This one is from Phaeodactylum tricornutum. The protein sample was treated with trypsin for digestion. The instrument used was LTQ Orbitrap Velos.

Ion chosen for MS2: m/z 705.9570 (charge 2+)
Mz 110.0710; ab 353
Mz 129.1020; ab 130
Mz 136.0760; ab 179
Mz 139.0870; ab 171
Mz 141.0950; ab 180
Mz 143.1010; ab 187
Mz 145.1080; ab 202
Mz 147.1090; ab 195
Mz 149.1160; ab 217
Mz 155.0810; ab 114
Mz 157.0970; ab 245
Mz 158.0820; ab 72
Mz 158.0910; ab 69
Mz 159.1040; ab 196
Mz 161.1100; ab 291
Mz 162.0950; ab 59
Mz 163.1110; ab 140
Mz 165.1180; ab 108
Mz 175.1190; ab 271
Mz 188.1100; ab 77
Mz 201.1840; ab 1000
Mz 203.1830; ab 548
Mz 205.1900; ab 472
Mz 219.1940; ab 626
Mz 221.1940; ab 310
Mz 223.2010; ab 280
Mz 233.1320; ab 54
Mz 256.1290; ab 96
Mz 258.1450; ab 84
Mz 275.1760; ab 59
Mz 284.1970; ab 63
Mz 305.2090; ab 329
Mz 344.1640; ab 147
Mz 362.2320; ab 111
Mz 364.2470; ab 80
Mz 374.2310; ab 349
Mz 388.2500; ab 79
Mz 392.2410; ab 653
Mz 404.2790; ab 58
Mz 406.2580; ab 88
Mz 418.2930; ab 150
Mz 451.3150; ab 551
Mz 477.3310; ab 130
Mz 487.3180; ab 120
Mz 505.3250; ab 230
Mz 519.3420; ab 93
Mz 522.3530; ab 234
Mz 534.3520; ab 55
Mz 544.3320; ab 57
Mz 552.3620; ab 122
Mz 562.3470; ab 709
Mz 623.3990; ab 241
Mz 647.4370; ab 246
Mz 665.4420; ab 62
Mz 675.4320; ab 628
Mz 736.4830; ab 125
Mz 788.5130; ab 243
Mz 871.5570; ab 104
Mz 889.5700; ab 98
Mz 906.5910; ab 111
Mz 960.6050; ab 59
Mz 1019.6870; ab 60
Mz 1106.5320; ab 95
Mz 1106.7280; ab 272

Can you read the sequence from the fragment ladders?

Precursor m/z 705.9570 at 2+ works out to 1409.899 Da neutral mass.

y series | from C-terminus | start H2O + H+ (19.018):
y1 451.3150: +432.2972 = K(+304.21)
y2 522.3530: +71.0380 = A
y3 623.3990: +101.0460 = T
y4 736.4830: +113.0840 = L/I
y6 906.5910: +170.1080 = a gap that fits A + V, or G + L/I (order open)
Gap from the last y ion to MH+: 504.32 = a gap that fits L/I + S, or T + V, after taking off the terminal +304.21 (order open)

From the N-terminus, the b series, with one proton (1.007) as its origin:
b1 392.2410: +391.2337 = S with the terminal +304.21
b2 505.3250: +113.0840 = L/I
b3 562.3470: +57.0220 = G
b4 675.4320: +113.0850 = L/I
b5 788.5130: +113.0810 = L/I
b6 889.5700: +101.0570 = T
b7 960.6050: +71.0350 = A
From the last b ion to the whole peptide (MH+, less water): 432.29 = K(+304.21)

Match: [iTRAQ8plex]-SLGLLTAK[iTRAQ8plex], calculated mass 1409.907 Da. Caveat: nothing in these steps tells L from I.

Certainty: 0.99
Identified fragments: b3 562.3470 | b1 392.2410 | b4 675.4320 | y1 451.3150 | cleaved tag 305.2090 | a4 647.4370 | b5 788.5130 | y3 623.3990 | y2 522.3530 | b2 505.3250 | a2 477.3310 | y4 736.4830 | b2-H2O 487.3180 | y6 906.5910 | b6-H2O 871.5570 | b6 889.5700 | a1 364.2470 | LGL internal 284.1970 | b7 960.6050 | b3-H2O 544.3320 | a3 534.3520